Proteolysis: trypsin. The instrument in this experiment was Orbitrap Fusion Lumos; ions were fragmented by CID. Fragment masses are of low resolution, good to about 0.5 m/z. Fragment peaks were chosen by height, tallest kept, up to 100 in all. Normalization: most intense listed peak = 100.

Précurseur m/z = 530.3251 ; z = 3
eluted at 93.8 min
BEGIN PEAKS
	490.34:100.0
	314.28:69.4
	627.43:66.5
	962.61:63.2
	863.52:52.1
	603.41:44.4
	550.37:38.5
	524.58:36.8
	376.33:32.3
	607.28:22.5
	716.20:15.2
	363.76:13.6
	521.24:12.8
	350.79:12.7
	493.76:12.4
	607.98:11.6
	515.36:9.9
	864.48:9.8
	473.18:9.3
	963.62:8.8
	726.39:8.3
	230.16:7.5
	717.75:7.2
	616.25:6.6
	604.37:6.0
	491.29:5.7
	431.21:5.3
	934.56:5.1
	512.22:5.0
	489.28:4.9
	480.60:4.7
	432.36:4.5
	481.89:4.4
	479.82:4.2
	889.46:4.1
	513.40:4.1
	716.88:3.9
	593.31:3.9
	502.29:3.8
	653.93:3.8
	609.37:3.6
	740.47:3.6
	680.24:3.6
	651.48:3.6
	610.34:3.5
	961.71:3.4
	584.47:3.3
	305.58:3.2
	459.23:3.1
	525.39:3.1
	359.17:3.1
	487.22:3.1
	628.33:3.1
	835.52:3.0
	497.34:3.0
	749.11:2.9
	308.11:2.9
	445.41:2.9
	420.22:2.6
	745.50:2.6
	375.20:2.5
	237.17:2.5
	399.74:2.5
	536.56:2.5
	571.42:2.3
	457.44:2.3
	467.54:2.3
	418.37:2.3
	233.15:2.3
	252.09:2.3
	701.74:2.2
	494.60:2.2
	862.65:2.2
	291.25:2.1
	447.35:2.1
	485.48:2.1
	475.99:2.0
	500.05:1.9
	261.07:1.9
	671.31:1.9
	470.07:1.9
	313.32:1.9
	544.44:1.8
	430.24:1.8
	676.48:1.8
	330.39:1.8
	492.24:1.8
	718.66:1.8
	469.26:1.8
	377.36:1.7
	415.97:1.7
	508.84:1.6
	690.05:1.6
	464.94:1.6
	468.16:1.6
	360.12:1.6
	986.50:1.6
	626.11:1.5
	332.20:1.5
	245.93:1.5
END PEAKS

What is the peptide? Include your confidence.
{"(+229.16)-FLLPYVHNK(+229.16)": 0.99}

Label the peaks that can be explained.
y1 at 376.33, y3 at 627.43, y3(2+) at 314.28, y4 at 726.39, y4(2+) at 363.76, y5 at 889.46, y5(2+) at 445.41, y6(2+) at 493.76, b3 at 603.41, b4(2+) at 350.79, b5 at 863.52, b6 at 962.61, y3-18 at 609.37, y2 or b2 at 490.34, y7(2+) or b7(2+) at 550.37, b8(2+) or y8(2+) at 607.28, precursor-18(3+) at 524.58, b3 M+1 at 604.37, y3 M+1 at 628.33, b5 M+1 at 864.48, b6 M+1 at 963.62

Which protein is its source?
Protein prenyltransferase alpha subunit repeat-containing protein 1 (PTAR1, Q7Z6K3), residues 63 to 71.

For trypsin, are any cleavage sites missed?
No.